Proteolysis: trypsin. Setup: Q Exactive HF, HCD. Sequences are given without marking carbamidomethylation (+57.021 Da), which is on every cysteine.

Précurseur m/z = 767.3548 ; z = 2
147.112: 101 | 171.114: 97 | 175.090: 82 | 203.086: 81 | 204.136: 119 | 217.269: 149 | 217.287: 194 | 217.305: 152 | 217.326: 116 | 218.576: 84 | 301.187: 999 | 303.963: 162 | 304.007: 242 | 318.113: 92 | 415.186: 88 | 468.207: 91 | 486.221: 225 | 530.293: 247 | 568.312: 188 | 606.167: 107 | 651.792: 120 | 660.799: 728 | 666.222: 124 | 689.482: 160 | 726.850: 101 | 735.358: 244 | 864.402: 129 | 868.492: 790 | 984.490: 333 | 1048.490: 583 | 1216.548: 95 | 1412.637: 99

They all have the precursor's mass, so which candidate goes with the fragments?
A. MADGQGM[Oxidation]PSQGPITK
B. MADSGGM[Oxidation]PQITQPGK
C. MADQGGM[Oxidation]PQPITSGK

B (MADSGGM[Oxidation]PQITQPGK).

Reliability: confident, 99%
Annotation: 301.187 [y3], 868.492 [y8], 530.293 [y5], 735.358 [precursor-CH4SO^2], 568.312 [internal PQITQ], 666.222 [b7], 204.136 [y2], 147.112 [y1], 318.113 [b3], 175.090 [a2], 203.086 [b2]